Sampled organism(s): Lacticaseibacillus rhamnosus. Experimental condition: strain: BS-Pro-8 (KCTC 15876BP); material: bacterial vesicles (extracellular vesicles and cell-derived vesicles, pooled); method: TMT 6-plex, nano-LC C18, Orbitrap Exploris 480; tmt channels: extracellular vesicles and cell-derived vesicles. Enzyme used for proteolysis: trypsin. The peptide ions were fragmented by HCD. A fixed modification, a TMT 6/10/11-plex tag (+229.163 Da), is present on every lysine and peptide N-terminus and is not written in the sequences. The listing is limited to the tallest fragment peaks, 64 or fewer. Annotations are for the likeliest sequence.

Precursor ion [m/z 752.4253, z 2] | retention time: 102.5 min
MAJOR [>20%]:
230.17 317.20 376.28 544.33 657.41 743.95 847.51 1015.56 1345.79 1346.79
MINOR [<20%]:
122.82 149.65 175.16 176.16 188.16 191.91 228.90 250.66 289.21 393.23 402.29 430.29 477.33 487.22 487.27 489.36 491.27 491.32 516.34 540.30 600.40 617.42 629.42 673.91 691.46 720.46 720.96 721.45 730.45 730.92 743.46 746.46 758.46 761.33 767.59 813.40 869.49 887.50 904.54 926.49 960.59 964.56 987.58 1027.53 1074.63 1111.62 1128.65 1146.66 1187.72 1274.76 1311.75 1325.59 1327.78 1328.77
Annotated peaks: 376.28 = y1; 477.33 = y2; 691.46 = y4; 964.56 = y7; 1111.62 = y8; 393.23 = b1; 540.30 = b2; 813.40 = b5; 926.49 = b6; 1027.53 = b7; 230.17 = cleaved tag
Interpretation: YFGTDLTTK 90%
Error: -1.7 ppm
Matched intensity: 20%
Backbone bonds with an ion: 6 of 8
Neutral mass: 1502.836 Da
Apparently also in the isolation window: SLNLTEQLK [z=2] - 430.29 = b2; 489.36 = y2; 544.33 = b3; 617.42 = y3; 657.41 = b4; 746.46 = y4; 758.46 = b5; 847.51 = y5; 887.50 = b6; 960.59 = y6; 1015.56 = b7; 1074.63 = y7; 1128.65 = b8; 1187.72 = y8